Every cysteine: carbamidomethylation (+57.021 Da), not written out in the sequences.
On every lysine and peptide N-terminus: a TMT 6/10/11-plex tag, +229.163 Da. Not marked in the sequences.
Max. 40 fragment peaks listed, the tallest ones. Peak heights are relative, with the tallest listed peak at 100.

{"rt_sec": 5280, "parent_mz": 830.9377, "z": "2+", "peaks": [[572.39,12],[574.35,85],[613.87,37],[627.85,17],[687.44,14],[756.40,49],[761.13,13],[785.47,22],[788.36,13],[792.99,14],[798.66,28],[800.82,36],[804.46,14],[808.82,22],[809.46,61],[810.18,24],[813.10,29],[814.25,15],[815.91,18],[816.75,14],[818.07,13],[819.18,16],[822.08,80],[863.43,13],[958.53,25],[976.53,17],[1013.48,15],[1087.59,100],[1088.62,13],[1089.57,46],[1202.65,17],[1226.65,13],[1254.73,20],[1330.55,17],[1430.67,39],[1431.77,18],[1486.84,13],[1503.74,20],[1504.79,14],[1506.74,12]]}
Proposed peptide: TQDECILHFLR
Posterior probability: 0.99
Modified residues: only the fixed ones
Elemental formula: C70[13C]4H118N19[15N]O21S
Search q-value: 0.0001
Marked peaks: y8 = 1087.59, b3 = 574.35, parent-H2O 2+ = 822.08, b7 = 1089.57, b8 2+ = 613.87, y6 = 798.66, y7 or b6-H2O = 958.53, b6 = 976.53, y10 = 1330.55, y9 = 1202.65, b9 2+ = 687.44, b10 = 1486.84, b8 = 1226.65, b5 = 863.43, y8 isotope = 1088.62, y4 = 572.39

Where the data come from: Taxon: Homo sapiens. Sample details: fraction: 5. Proteolysis was carried out with trypsin. Run on Orbitrap Fusion Lumos, fragmented with CID. Low-resolution MS/MS; allow 0.5 m/z on fragment masses.